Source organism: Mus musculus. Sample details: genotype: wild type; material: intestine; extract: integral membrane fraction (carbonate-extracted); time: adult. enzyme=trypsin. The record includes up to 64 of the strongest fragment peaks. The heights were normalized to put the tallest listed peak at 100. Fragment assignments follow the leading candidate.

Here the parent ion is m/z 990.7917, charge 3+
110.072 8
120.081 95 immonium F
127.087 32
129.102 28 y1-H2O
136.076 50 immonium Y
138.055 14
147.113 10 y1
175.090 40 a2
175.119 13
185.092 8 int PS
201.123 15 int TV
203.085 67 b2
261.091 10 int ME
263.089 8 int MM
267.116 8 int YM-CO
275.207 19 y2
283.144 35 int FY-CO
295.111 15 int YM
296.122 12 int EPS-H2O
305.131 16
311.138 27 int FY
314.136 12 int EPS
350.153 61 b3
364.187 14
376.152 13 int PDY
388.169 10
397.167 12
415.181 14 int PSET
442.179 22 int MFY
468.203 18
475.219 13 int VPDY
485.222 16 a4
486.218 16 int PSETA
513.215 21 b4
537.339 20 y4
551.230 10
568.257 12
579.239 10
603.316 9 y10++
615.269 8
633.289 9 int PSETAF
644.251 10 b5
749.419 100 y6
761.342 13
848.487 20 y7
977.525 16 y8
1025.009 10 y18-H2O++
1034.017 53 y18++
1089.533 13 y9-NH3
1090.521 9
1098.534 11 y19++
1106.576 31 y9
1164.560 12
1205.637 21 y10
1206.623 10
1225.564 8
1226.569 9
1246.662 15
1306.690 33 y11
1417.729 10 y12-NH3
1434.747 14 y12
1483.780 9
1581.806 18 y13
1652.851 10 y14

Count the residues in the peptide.
Peptide length = 25 residues.

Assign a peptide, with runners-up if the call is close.
AMFYMMEPSETAFQTVEEVPDYVKK
Reliability: very strong
Next best: nothing close